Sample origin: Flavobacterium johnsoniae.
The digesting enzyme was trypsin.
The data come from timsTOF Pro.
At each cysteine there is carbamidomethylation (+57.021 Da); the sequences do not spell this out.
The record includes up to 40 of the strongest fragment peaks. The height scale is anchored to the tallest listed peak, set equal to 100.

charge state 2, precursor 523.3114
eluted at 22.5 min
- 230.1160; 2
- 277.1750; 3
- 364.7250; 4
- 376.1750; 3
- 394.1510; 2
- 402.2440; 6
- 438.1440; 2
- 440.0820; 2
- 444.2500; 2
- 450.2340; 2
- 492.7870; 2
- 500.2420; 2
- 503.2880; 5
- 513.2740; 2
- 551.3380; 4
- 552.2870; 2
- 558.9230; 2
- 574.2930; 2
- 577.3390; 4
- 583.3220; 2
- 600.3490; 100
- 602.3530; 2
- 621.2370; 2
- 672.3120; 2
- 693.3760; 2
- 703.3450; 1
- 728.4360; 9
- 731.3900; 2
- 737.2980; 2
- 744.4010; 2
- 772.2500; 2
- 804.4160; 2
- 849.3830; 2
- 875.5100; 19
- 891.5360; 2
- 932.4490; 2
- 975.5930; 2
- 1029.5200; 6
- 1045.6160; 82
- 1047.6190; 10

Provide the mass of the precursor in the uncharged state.
Evaluating 2 × (m/z − 1.00728) gives 1044.608 Da.

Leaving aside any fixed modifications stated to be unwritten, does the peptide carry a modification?
No, there is none to report.

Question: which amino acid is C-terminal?
R (arginine).

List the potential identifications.
AVFKPTGLGR [99%]

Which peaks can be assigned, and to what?
| m/z | ion |
|---|---|
| 364.7250 | y7++ |
| 402.2440 | y4 |
| 503.2880 | y5 |
| 583.3220 | y6-NH3 |
| 600.3490 | y6 |
| 728.4360 | y7 |
| 875.5100 | y8 |
| 1045.6160 | p |

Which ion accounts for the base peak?
That's y6 at m/z 600.3490, in other words the last 6 residues (PTGLGR), charge 1+.

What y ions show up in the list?
y4, y5, y6, y7 and y8.